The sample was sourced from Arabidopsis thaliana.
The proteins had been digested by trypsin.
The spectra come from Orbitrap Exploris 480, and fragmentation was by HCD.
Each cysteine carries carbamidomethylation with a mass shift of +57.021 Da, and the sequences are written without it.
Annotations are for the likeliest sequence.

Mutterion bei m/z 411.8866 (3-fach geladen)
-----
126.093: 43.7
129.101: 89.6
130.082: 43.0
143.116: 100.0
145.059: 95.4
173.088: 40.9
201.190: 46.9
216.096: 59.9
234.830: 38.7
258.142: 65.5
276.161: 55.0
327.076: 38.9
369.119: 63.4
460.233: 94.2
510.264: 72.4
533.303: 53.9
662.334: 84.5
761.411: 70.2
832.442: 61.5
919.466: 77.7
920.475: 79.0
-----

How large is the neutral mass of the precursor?
Applying (m/z − 1.00728) × 3 yields 1232.638 Da.

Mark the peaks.
| m/z | ion |
|---|---|
| 145.059 | b(2) |
| 216.096 | b(3) |
| 258.142 | int(EK) |
| 276.161 | y(2) |
| 460.233 | y(8)++ |
| 533.303 | y(4) |
| 662.334 | y(5) |
| 761.411 | y(6) |
| 832.442 | y(7) |
| 919.466 | y(8) |
| 920.475 | y(8) M+1 |

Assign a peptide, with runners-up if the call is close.
SGAVSAVEKETR, 0.99

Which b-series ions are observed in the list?
b2 and b3.

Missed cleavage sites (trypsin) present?
The peptide has 1, after K9.